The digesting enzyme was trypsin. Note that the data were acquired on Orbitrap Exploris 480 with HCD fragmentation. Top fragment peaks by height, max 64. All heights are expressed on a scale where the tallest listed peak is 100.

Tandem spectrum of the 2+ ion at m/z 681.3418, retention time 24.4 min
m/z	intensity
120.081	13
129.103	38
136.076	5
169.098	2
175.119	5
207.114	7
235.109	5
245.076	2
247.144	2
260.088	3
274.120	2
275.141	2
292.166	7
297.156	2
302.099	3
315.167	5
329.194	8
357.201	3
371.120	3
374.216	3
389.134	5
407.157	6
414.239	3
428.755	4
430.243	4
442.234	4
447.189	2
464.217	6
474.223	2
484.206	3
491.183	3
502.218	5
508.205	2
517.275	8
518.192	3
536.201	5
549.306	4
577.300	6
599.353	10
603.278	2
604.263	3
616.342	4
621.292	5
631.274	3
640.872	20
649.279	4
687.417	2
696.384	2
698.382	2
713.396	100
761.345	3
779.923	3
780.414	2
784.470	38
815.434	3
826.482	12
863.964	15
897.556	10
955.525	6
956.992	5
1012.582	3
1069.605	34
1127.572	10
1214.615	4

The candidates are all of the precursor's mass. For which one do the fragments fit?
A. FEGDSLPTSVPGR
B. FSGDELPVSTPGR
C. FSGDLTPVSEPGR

B. b and y ions matched in the spectrum: 9 for A, 15 for B and 8 for C.

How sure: secure
Annotation: F immonium 120.081; y1 175.119; a2 207.114; b2 235.109; int DE 245.076; int SGD 260.088; b3-H2O 274.120; int GDE 302.099; y3 329.194; y7^2 357.201; int SGDE 389.134; b4 407.157; y4 430.243; a5 508.205; y5 517.275; b5-H2O 518.192; b5 536.201; y6 616.342; a6 621.292; b6-H2O 631.274; b6 649.279; y7 713.396; y8 826.482; y9 955.525; y11 1127.572; y12 1214.615